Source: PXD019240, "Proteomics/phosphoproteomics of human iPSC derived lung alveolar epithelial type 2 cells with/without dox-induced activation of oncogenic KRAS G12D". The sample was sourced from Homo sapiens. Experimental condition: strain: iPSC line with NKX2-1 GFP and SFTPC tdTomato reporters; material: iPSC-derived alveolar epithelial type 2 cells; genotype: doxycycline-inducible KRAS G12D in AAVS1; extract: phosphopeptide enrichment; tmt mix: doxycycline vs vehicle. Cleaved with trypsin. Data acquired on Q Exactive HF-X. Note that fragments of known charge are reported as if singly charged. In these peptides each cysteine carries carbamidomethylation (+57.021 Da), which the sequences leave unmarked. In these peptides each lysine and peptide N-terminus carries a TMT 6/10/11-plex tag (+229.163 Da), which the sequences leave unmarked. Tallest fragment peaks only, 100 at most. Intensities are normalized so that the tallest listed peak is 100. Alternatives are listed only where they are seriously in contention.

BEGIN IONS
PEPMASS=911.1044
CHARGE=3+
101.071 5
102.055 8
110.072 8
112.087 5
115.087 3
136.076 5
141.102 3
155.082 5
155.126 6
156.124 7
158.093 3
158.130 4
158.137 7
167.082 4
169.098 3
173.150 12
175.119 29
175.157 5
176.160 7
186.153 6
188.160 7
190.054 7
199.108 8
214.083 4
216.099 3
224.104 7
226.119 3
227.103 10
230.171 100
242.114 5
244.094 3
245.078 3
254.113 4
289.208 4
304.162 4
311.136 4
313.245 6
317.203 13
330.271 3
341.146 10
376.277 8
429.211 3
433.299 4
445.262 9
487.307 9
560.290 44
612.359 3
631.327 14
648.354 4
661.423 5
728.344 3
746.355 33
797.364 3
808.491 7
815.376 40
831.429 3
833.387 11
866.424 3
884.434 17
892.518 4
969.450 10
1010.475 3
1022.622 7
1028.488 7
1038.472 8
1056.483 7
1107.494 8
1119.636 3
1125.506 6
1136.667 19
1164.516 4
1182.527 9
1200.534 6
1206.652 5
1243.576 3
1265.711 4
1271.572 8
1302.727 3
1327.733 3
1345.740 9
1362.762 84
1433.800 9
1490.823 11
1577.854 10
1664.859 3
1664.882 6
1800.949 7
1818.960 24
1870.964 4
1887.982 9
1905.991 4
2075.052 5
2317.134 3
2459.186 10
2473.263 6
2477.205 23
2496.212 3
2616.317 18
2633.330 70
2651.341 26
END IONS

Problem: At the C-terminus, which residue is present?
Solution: Arginine, symbol R.

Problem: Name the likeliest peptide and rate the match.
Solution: SQDADS[Phospho]PGSSGAPENLTFKER, probability 0.98

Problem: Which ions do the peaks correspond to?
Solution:
230.171,whole tag
1362.762,y9
560.290,b3
815.376,b6-H3PO4
746.355,b5
175.119,y1
1818.960,y15
1136.667,y7
631.327,b4
317.203,b1
1490.823,y11
341.146,internal PEN
969.450,b8-H3PO4
227.103,internal PE
1577.854,y12
1345.740,y9-NH3
445.262,b2
1887.982,y16-H3PO4
487.307,internal KE
1433.800,y10
199.108,internal PE-CO
102.055,immonium E
1271.572,b12-H3PO4
1800.949,y15-H2O
1056.483,b9-H3PO4
1022.622,y6
808.491,y4
224.104,internal PGS-H2O
1200.534,b11-H3PO4
1664.882,y13
155.082,internal PG
661.423,y3
112.087,immonium R-NH3
101.071,immonium Q
242.114,internal PGS
289.208,a1
1265.711,y8
304.162,y2
892.518,y5-NH3
216.099,internal SGA
1119.636,y7-NH3
226.119,internal GAP
244.094,internal QD
2317.134,y20-H3PO4
169.098,internal AP
728.344,b5-H2O
158.093,y1-NH3
141.102,internal AP-CO

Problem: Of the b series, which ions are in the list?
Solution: b1, b2, b3, b4 and b5.